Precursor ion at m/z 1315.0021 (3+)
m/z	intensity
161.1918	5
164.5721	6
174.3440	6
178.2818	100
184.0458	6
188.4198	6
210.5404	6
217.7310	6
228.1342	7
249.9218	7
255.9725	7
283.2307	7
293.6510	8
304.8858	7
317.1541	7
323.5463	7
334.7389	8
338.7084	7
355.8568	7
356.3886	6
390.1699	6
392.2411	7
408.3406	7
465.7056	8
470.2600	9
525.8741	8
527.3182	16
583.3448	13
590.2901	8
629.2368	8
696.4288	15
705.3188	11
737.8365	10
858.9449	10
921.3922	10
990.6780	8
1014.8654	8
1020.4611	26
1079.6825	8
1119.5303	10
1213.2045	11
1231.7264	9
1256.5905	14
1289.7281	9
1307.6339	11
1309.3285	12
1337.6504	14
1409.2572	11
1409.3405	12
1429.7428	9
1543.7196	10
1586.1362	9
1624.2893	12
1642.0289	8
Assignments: 590.2901 -> y5 | 705.3188 -> y6 | 921.3922 -> y8 | 1020.4611 -> y9 | 1119.5303 -> y10 | 1256.5905 -> y11 | 1337.6504 -> y25 2+ | 1624.2893 -> y30 2+ | 228.1342 -> b3 | 470.2600 -> b5 | 583.3448 -> b6 | 696.4288 -> b7 | 858.9449 -> b16-NH3 2+ | 1309.3285 -> p-NH3 3+
Sequence: GAVLELISTEQKYETAIEIALGASAQHVVTDDEQSAR
Confidence in the match: 90%
Lower-ranked matches: -
Modifications: none; Calculated monoisotopic mass: 3941.9858 Da; Precursor error: -0.3 ppm; Share of listed intensity explained: 29%; Bond coverage: 11 of 36; Protein: Chromosome partition protein Smc (smc, P51834); Position in protein: 522-558; Measured neutral mass: 3941.984 Da; Order not shown by the fragments: G1-V3, L4-E5, S8-K12, Y13-Q26, T30-D31, E33-R37

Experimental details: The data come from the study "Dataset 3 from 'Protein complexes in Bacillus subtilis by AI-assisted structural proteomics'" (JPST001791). The sample analysed here came from Bacillus subtilis subsp. subtilis str. 168. Experimental condition: strain: 168; material: cells, soluble proteome; treatment: in-cell crosslinking with DSSO; extract: crosslinked peptides enriched by cation exchange and size exclusion chromatography. Proteins were cut into peptides with trypsin. Note that the instrument was Orbitrap Fusion Lumos.